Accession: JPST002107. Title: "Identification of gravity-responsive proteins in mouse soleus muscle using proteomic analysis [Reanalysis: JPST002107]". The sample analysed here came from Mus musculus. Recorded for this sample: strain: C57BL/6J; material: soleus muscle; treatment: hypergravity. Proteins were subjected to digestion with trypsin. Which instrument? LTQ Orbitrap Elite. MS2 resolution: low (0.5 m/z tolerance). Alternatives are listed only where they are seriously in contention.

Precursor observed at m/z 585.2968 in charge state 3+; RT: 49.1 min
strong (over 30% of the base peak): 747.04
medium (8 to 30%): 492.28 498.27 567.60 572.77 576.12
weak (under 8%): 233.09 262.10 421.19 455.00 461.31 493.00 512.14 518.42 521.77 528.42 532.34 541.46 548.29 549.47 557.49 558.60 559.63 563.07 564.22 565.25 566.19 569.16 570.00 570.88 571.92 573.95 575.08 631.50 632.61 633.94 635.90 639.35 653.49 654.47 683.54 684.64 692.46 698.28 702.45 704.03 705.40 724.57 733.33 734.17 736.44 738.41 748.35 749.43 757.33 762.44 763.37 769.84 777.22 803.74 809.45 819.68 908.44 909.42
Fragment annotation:
- y13^2, 747.04
- y13^3, 498.27
- b2, 262.10
- b7, 908.44
- y13-H2O^3, 492.28
- b7 13C, 909.42
Assignment: FNPETD(+57.02)FLTGKDGKK
Confidence: low
Next best: FNPE(+57.02)TDFLTGKDGKK - very low
The fragments leave the site open.